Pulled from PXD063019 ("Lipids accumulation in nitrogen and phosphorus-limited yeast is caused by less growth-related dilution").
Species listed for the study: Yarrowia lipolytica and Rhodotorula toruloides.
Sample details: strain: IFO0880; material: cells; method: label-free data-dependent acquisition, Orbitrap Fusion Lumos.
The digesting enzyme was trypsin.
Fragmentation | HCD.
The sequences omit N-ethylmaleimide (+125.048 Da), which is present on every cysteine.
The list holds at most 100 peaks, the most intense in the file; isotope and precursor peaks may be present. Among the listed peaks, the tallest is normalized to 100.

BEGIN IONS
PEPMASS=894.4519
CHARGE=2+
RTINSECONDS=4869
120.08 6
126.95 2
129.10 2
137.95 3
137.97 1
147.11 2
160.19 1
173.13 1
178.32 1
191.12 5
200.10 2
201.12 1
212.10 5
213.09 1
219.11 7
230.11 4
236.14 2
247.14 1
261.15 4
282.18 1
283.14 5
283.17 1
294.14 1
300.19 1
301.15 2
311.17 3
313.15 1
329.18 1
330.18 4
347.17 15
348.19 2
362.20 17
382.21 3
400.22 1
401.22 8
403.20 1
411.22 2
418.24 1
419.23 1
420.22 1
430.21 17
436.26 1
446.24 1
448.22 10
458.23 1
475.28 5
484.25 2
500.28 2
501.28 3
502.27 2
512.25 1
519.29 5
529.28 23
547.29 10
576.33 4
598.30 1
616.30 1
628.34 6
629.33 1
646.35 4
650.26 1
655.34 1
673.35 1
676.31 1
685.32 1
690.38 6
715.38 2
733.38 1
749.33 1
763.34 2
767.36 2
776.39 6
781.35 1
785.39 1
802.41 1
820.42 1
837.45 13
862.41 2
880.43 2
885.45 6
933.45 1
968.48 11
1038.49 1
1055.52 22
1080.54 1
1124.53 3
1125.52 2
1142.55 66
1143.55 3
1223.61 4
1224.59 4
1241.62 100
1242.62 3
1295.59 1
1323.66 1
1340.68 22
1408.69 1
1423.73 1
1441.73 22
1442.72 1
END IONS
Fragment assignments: 147.11 y1 +K; 261.15 y2 +N; 362.20 y3 +T; 475.28 y4 +I; 576.33 y5 +T; 690.38 y6 +N; 837.45 y7 +F; 968.48 y8 +M; 1055.52 y9 +S; 1142.55 y10 +S; 1241.62 y11 +V; 1340.68 y12 +V; 1441.73 y13 +T; 785.39 y14++ +Q; 219.11 b2 +FA; 347.17 b3 +Q; 448.22 b4 +T; 547.29 b5 +V; 646.35 b6 +V; 733.38 b7 +S; 820.42 b8 +S; 129.10 y1-H2O; 673.35 y6-NH3; 1038.49 y9-NH3; 1124.53 y10-H2O; 1125.52 y10-NH3; 1223.61 y11-H2O; 1224.59 y11-NH3; 1323.66 y12-NH3; 1423.73 y13-H2O; 776.39 y14-H2O++; 430.21 b4-H2O; 529.28 b5-H2O; 628.34 b6-H2O; 629.33 b6-NH3; 715.38 b7-H2O; 802.41 b8-H2O; 933.45 b9-H2O; 1295.59 b12-H2O; 1408.69 b13-H2O; 191.12 a2; 420.22 a4; 519.29 a5; 885.45 precursor-H2O++; 173.13 TV-CO internal; 200.10 AQ internal; 201.12 TV internal; 212.10 QT-H2O internal; 230.11 QT internal; 282.18 TVV-H2O internal; 283.14 AQT-H2O internal; 300.19 TVV internal; 301.15 AQT internal; 311.17 QTV-H2O internal; 329.18 QTV internal; 400.22 AQTV internal; 120.08 imm(F); 1143.55 y10 13C; 1242.62 y11 13C; 1442.72 y13 13C
What it could be:
1) FAQTVVSSMFNTITNK (99%)
Theoretical neutral mass: 1786.8924 Da
Precursor error: -1.7 ppm
Backbone bonds with an ion: 14 of 15
Precursor neutral mass: 1786.889 Da
Order taken from the database: F1-A2